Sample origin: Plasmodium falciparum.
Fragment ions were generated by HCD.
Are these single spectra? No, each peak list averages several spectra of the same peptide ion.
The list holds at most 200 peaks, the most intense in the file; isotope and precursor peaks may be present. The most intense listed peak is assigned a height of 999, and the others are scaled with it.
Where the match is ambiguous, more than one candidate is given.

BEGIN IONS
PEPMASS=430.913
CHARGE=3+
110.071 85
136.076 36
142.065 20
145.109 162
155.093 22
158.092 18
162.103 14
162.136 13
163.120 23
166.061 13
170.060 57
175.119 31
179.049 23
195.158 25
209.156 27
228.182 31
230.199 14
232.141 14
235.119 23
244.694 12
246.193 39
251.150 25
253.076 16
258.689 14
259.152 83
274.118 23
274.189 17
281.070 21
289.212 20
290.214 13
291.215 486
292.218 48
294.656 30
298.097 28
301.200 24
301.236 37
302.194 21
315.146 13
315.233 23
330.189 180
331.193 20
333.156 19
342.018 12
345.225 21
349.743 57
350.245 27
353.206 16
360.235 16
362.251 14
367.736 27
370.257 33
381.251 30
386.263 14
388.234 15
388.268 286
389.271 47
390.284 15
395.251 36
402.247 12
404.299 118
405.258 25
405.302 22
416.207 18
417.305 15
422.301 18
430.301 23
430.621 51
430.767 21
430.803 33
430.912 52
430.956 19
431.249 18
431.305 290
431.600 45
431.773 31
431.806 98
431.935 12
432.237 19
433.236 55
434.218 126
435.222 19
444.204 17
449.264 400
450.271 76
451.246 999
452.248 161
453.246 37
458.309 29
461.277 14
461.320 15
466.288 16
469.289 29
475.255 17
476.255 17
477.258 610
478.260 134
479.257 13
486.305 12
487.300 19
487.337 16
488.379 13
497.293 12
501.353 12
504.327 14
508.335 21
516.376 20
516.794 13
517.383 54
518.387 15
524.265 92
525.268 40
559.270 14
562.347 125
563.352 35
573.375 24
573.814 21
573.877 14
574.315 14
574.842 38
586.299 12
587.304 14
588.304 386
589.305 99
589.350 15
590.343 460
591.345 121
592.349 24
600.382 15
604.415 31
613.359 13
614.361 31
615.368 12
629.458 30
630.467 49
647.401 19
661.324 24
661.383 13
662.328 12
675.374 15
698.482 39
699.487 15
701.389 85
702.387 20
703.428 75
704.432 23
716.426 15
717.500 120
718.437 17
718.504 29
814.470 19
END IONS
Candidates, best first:
1. (+144.10)-NAFIIHC(+57.02)K(+144.10) | high
PTMs: an iTRAQ 4-plex tag on the N-terminus, carbamidomethylation on C7 and an iTRAQ 4-plex tag on K8 | Explained intensity: 63% | Cleavages seen: 7 of 7
Annotated peaks: y1 = 291.215; y2 = 451.246; y3 = 588.304; y3^2+ = 294.656; y4 = 701.389; y5 = 814.470; y7^2+ = 516.794; b1 = 259.152; b2 = 330.189; b3 = 477.258; b4 = 590.343; b5 = 703.428; y1-NH3 = 274.189; y2-H2O = 433.236; y2-NH3 = 434.218; a2 = 302.194; a3 = 449.264; a4 = 562.347; precursor^3+ = 430.912; IH internal = 251.150; HC(+57.02) internal = 298.097; IIHC(+57.02) internal = 524.265; imm(H) = 110.071; intact tag = 145.109; y1 M+1 = 292.218; b2 M+1 = 331.193; precursor^3+ M+1 = 431.249; y2-NH3 M+1 = 435.222; a3 M+1 = 450.271; y2 M+1 = 452.248; y2 M+2 = 453.246; b3 M+1 = 478.260; b3 M+2 = 479.257; IIHC(+57.02) internal M+1 = 525.268; a4 M+1 = 563.352; y3 M+1 = 589.305; b4 M+1 = 591.345; b4 M+2 = 592.349; y4 M+1 = 702.387; b5 M+1 = 704.432